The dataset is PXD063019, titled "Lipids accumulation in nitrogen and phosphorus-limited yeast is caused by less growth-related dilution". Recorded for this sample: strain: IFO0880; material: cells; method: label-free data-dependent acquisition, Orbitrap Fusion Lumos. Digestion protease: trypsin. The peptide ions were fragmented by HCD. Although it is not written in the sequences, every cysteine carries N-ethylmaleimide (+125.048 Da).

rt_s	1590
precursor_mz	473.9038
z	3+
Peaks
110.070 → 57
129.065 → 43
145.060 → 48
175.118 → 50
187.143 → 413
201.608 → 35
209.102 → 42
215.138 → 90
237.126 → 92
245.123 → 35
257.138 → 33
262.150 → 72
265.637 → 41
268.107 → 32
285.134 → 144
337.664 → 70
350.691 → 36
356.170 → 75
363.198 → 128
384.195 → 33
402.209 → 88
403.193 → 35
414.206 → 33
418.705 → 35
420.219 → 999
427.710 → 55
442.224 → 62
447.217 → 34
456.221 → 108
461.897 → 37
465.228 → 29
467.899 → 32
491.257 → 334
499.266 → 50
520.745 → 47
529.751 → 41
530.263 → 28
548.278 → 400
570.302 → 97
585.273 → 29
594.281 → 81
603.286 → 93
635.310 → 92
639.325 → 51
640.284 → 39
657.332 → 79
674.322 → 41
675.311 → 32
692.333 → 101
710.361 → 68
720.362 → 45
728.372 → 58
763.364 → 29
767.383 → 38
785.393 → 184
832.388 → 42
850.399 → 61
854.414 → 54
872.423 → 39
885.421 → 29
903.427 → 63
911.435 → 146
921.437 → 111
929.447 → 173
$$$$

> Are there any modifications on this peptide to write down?
No, none.

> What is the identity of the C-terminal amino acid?
Arginine, R.

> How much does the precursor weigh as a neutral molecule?
1418.690 Da, from (m/z − 1.00728) × 3.

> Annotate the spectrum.
- y1 +R, 175.118
- y2 +S, 262.150
- y3 +T, 363.198
- y4 +G, 420.219
- y5 +A, 491.257
- y6 +G, 548.278
- y7 +S, 635.310
- y8 +G, 692.333
- y9 +A, 763.364
- y10 +S, 850.399
- y11 +A, 921.437
- y12^2 +H, 529.751
- y13^2 +F, 603.286
- b2 +TL, 215.138
- b4 +FH, 499.266
- b5 +A, 570.302
- b6 +S, 657.332
- b7 +A, 728.372
- b8 +G, 785.393
- b9 +S, 872.423
- b10 +G, 929.447
- b10^2, 465.228
- y2-NH3, 245.123
- y4-H2O, 402.209
- y4-NH3, 403.193
- y4-H2O^2, 201.608
- y5-H2O^2, 237.126
- y6-H2O, 530.263
- y6-H2O^2, 265.637
- y8-H2O, 674.322
- y8-NH3, 675.311
- y8-H2O^2, 337.664
- y10-H2O, 832.388
- y11-H2O, 903.427
- y12-H2O^2, 520.745
- y13-H2O^2, 594.281
- b6-H2O, 639.325
- b7-H2O, 710.361
- b8-H2O, 767.383
- b8-H2O^2, 384.195
- b9-H2O, 854.414
- b9-H2O^2, 427.710
- b10-H2O, 911.435
- b10-H2O^2, 456.221
- a2, 187.143
- parent-H2O^3, 467.899
- internal-AG, 129.065
- internal-GS, 145.060
- internal-HA, 209.102
- internal-FH-CO, 257.138
- internal-FH, 285.134
- internal-FHA, 356.170
- immonium H, 110.070

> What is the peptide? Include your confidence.
TLFHASAGSGAGTSR, 0.99

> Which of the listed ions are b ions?
b2, b4, b5, b6, b7, b8, b9 and b10.

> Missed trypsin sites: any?
No site was missed.

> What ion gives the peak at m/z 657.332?
The peak at m/z 657.332 is the ion b6, which here means the first 6 residues (TLFHAS), charge 1+.

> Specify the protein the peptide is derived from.
Protein transport protein SEC31 (AAT19DRAFT_12671, A0A2T0AGX2, Rhodotorula toruloides), residues 504 to 518; number of other genes with the same peptide: 1.